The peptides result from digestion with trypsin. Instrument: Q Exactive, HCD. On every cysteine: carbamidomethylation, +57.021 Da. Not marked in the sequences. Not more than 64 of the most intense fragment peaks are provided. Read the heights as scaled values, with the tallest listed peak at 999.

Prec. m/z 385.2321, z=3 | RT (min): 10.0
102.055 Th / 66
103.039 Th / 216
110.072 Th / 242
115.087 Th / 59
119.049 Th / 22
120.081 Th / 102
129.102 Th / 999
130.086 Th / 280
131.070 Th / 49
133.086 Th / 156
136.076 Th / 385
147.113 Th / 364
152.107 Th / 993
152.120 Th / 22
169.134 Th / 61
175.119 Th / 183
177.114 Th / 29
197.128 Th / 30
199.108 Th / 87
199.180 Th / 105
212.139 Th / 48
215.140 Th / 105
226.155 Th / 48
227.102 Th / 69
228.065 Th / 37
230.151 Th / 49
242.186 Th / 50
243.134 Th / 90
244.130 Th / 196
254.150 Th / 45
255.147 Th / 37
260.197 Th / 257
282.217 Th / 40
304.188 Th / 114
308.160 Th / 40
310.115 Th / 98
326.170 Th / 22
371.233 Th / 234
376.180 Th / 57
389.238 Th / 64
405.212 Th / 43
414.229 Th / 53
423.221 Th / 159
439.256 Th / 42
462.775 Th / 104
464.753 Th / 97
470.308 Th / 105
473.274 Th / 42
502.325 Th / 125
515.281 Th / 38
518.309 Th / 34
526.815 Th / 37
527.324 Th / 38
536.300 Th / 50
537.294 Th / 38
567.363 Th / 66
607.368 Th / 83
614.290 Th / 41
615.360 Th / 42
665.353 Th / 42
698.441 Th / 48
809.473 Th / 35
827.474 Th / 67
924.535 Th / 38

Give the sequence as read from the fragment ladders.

Converting the precursor at m/z 385.2321 (3+) to neutral mass gives 1152.674 Da.

Series: y; read from: C-terminus; start: water plus a proton (19.018):
y1 147.113: +128.095 = K
y2 260.197: +113.084 = L/I
y3 389.238: +129.041 = E
y4 502.325: +113.087 = L/I
y 698.441: +196.116 = perhaps P + V (order unknown)
y 827.474: +129.033 = E
y 924.535: +97.061 = P
Between the last y ion and the whole peptide (MH+): 229.15 = perhaps K + T (order unknown)

Reading, N- to C-terminus: (229.15 Da)PE(196.116 Da)LELK (unresolved stretches are given as masses). Leu and Ile weigh the same, so both are written L.

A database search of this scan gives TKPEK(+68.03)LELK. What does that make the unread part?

229.15: TK, 229.143 by calculation
196.116: K(+68.03), 196.121 by calculation
The whole peptide comes to 1152.675 Da, against 1152.674 measured.

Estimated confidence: almost certain, 99%
What each peak is: 102.06: imm E, 129.10: y_1-H2O, 130.09: y_1-NH3, 147.11: y_1, 212.14: b_2-H2O, 230.15: b_2, 242.19: y_2-H2O, 260.20: y_2, 371.23: y_3-H2O, 389.24: y_3, 405.21: PEK(+68.03)-H2O internal, 423.22: PEK(+68.03) internal, 439.26: EK(+68.03)L internal, 462.78: y_7++, 502.33: y_4, 518.31: y_8-NH3++, 526.82: y_8++, 665.35: PEK(+68.03)LE internal, 698.44: y_5, 809.47: y_6-H2O, 827.47: y_6, 924.54: y_7